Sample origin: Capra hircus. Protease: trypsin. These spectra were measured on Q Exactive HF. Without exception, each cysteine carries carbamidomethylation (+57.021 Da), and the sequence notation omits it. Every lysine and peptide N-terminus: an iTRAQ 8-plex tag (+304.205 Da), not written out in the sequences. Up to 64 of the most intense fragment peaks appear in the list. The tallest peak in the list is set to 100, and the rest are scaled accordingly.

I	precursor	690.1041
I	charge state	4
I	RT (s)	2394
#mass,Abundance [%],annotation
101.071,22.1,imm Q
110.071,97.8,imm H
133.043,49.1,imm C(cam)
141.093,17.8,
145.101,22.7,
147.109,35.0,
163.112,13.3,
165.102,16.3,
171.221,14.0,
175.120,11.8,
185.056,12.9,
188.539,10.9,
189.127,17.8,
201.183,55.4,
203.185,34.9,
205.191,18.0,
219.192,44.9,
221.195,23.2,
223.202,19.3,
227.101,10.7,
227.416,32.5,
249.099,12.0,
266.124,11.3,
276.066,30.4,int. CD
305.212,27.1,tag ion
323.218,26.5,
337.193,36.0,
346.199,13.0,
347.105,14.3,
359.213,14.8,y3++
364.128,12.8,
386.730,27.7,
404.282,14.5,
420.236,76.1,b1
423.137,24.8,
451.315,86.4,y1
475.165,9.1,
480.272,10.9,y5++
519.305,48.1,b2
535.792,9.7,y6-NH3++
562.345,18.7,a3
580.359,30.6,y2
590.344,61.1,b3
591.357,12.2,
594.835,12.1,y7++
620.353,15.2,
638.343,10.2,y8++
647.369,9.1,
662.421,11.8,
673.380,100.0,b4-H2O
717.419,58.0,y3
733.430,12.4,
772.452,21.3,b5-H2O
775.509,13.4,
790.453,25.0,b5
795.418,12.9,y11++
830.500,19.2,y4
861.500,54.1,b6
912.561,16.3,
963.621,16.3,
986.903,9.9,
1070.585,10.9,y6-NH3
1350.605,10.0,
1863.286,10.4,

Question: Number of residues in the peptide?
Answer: Peptide length = 19 residues.

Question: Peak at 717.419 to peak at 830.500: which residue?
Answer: Taking the difference yields 113.081, in agreement with leucine or isoleucine (L/I), residue mass 113.084.

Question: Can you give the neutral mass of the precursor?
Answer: 2756.387 Da = 4 × (m/z − 1.00728).

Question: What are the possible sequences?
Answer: DVATVAFCDAQSTQEIHEK
Reliability: 99%
Alternatives: none

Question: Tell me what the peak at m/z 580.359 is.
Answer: The ion at m/z 580.359 is y2, corresponding to the last 2 residues (EK), charge 1+.